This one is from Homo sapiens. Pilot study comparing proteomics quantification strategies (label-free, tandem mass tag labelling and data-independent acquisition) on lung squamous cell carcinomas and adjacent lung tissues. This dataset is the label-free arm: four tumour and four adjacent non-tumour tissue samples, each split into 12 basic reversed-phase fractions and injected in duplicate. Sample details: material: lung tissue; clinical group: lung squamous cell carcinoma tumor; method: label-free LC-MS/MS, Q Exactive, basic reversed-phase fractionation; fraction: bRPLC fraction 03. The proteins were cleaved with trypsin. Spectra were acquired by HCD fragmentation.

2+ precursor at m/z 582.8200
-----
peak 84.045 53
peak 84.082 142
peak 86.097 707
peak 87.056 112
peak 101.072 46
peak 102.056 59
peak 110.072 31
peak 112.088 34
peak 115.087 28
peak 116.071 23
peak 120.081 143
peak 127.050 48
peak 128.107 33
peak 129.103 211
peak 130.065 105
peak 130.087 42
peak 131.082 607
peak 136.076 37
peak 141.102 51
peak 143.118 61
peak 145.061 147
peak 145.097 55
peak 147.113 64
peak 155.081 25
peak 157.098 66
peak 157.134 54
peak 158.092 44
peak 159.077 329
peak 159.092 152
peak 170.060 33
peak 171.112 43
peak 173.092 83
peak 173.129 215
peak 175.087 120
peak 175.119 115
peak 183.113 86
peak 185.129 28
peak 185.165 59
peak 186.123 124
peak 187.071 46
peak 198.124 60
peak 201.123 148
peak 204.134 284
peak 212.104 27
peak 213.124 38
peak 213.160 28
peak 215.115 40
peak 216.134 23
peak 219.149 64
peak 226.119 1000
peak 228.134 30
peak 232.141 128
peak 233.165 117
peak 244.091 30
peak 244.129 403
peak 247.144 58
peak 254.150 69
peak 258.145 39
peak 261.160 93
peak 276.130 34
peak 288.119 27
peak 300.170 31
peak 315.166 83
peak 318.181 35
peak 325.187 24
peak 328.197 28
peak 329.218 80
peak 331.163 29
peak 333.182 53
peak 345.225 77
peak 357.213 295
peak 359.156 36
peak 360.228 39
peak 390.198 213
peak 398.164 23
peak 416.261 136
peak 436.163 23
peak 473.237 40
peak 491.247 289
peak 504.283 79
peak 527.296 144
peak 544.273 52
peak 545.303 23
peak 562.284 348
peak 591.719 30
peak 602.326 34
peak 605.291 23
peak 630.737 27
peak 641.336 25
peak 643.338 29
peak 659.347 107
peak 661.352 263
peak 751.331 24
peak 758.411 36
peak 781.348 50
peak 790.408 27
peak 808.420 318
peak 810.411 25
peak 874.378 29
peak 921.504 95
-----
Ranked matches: {"(carb)-TVIFVATGEGK": 0.90}
Mods: carbamylation on the N-terminus
Elemental formula: C52H85N13O17
Mass error: +5.8 ppm
Explained intensity: 71%
Cleavages seen: 9 of 10
Protein: 6-phosphogluconolactonase (PGLS, O95336)
Organism: Homo sapiens
Observed mass: 1163.625 Da
Order not shown by the fragments: G8-E9
Fragment matches: 84.045 (Imm-E-18) | 84.082 (Imm-K-17) | 86.097 (Imm-L/I) | 102.056 (Imm-E) | 120.081 (Imm-F) | 129.103 (y1-18) | 130.087 (y1-17) | 131.082 (int(TG-28)) | 143.118 (int(VA-28)) | 145.061 (b1) | 145.097 (int(AT-28)) | 147.113 (y1) | 155.081 (int(AT-18)) | 159.077 (int(TG)) | 171.112 (int(VA)) | 173.092 (int(AT)) | 185.165 (int(VI-28)) | 186.123 (y2-18) | 187.071 (int(GE)) | 204.134 (y2) | 213.160 (int(VI)) | 216.134 (a2) | 219.149 (int(FV-28)) | 226.119 (b2-18) | 233.165 (int(IF-28)) | 244.091 (int(GEG)) | 244.129 (b2) | 247.144 (int(FV)) | 261.160 (int(IF)) | 288.119 (int(TGE)) | 315.166 (y3-18) | 318.181 (int(FVA)) | 329.218 (a3) | 357.213 (b3) | 359.156 (int(ATGE)) | 360.228 (int(VIF)) | 390.198 (y4) | 473.237 (y5-18) | 491.247 (y5) | 504.283 (b4) | 544.273 (y6-18) | 562.284 (y6) | 643.338 (y7-18) | 661.352 (y7) | 790.408 (y8-18) | 808.420 (y8) | 921.504 (y9)